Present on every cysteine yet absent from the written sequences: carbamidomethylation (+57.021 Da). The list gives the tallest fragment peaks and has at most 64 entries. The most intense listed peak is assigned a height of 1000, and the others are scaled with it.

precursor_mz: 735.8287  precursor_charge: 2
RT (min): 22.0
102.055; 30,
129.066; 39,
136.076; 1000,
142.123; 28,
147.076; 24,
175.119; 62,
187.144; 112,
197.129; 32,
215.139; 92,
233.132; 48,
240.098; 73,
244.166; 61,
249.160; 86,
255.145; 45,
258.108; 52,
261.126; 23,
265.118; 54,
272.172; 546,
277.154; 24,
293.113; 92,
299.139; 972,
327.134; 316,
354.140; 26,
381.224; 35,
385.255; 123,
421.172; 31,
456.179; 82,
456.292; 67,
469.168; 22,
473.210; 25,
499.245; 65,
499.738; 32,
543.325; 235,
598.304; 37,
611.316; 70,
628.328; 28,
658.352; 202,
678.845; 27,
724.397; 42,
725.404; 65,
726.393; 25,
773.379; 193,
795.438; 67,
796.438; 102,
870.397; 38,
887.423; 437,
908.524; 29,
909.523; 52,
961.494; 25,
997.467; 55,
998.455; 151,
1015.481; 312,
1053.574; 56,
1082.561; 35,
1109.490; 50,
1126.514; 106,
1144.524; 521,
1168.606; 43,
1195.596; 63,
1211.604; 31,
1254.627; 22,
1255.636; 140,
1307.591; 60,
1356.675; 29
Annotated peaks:
y1 +R 175.119
y2 +P 272.172
y3 +L 385.255
y4 +A 456.292
y5 +S 543.325
y6 +D 658.352
y7 +D 773.379
y8 +N 887.423
y9 +Q 1015.481
y10 +E 1144.524
y11 +Y 1307.591
b2 +YY 327.134
b3 +E 456.179
y2-NH3 255.145
y8-NH3 870.397
y9-H2O 997.467
y9-NH3 998.455
y10-H2O 1126.514
a2 299.139
int. EQ-H2O 240.098
int. EQ 258.108
int. YE-CO 265.118
int. YE 293.113
int. YEQ 421.172
imm(E) 102.055
imm(Y) 136.076
Candidate sequences: {"YYEQNDDSALPR": 0.99}
Mods: none
Formula: C63H91N17O24
Calculated mass: 1469.6423 Da
Explained intensity: 76%
Cleavages seen: 11 of 11
Protein: Dihydroxy-acid dehydratase (ilvD, Q7MYJ5)
Precursor neutral mass: 1469.643 Da

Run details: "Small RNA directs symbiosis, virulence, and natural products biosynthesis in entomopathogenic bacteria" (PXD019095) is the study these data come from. The material is from Photorhabdus laumondii. Proteolysis: trypsin. The instrument in this experiment was Q Exactive.